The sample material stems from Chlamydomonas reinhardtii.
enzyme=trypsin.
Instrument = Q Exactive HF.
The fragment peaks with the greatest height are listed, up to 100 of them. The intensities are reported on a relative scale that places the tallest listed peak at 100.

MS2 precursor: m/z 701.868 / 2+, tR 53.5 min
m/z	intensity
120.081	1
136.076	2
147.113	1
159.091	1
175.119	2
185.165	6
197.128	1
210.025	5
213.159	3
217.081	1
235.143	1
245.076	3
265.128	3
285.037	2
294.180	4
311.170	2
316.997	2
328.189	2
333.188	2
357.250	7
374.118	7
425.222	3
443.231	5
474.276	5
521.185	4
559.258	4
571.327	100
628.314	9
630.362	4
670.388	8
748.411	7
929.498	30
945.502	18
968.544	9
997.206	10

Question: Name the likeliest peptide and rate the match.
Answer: IVDEEFVPPVMK (99%)

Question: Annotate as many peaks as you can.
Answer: y5 571.327 | y8-NH3 929.498 | y6 670.388 | internal DEE 374.118 | a2 185.165 | y4 474.276 | internal DEEF 521.185 | internal VPP 294.180 | internal DE 245.076 | internal PPVM 425.222 | b2 213.159 | b3 328.189 | internal DE-CO 217.081 | imm(F) 120.081 | internal VP 197.128 | y1 147.113